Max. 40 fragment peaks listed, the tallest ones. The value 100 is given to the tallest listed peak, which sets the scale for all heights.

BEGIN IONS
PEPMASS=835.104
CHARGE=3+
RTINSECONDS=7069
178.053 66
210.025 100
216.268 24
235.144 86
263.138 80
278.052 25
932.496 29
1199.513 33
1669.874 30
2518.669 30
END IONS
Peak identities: 932.50 y8; 1669.87 y14; 263.14 b2 +VY; 235.14 a2
Match: VYVGAMNVPVEFHKPHVAAFYK
How sure: tentative, 60%
Other contenders: -
Precursor neutral mass: 2502.290 Da

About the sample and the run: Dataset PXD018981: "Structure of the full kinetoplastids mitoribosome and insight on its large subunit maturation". The study's record names Leishmania tarentolae and Trypanosoma cruzi cruzi. Peptides were produced with trypsin as the protease. MS used: Q Exactive.